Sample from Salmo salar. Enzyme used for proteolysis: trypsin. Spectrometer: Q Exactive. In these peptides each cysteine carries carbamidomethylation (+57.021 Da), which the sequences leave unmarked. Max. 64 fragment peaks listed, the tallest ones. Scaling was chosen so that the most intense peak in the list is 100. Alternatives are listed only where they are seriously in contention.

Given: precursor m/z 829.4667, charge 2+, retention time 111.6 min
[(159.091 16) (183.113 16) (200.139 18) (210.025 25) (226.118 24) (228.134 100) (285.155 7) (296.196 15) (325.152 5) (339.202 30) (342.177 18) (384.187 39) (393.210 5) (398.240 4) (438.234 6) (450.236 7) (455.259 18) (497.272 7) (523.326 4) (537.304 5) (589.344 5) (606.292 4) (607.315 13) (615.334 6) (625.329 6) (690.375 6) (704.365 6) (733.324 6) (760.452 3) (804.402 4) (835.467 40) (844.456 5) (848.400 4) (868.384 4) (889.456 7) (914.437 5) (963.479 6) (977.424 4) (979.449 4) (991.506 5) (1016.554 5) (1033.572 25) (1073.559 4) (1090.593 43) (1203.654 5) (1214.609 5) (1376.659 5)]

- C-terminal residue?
  That is leucine or isoleucine (L/I).

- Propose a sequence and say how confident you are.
  INLNLGPTPIQIHDL
Confidence in the match: 0.95
Alternatives: INNLLGPTPIQIHDL - 0.05
These differ by one swap of neighbours.

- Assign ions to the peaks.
  200.139  a2
228.134  b2
285.155  int NLG
339.202  int PIQ
342.177  int NLN
384.187  y3
398.240  int LNLG
438.234  b4-NH3
455.259  b4
497.272  y4
537.304  int PTPIQ
589.344  int PIQIH
607.315  y5-H2O
625.329  y5
835.467  y7
1033.572  y9
1073.559  y10-NH3
1090.593  y10

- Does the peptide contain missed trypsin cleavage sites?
  None.